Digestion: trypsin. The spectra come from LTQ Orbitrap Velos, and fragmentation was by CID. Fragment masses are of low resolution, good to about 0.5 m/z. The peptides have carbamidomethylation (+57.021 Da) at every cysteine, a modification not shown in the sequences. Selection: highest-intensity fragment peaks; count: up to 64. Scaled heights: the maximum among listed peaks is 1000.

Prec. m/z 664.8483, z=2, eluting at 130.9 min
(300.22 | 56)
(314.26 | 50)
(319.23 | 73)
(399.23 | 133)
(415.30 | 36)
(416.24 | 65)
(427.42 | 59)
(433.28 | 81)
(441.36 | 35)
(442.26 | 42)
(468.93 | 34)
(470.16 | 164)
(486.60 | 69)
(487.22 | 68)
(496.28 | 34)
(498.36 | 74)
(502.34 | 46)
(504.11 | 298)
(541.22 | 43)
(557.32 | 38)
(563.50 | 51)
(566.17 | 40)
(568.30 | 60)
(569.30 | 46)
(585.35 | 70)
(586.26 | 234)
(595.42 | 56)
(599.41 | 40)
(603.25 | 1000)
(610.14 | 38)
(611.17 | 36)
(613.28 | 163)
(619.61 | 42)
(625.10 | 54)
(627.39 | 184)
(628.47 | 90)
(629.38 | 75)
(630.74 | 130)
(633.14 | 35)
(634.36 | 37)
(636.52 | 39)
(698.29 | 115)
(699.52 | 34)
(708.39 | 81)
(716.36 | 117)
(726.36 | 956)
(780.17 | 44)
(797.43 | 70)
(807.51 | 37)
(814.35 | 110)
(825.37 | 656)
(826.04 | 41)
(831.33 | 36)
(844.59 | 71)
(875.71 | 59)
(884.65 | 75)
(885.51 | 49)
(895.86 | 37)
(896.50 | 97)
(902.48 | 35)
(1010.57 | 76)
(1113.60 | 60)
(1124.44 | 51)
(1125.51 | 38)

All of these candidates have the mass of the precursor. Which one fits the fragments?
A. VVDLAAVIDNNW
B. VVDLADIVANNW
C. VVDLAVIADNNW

VVDLADIVANNW, choice B. The b and y ion matches total 11 for A, 16 for B and 11 for C.

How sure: confident, 99%
Identified fragments: 314.26 (b3); 319.23 (y2); 399.23 (a4); 416.24 (y3-NH3); 433.28 (y3); 470.16 (a5); 487.22 (y4-NH3); 498.36 (b5); 504.11 (y4); 586.26 (y5-NH3); 603.25 (y5); 613.28 (b6); 708.39 (b7-H2O); 716.36 (y6); 726.36 (b7); 797.43 (a8); 807.51 (b8-H2O); 814.35 (y7-NH3); 825.37 (b8); 831.33 (y7); 896.50 (b9); 902.48 (y8); 1010.57 (b10); 1113.60 (y10-NH3)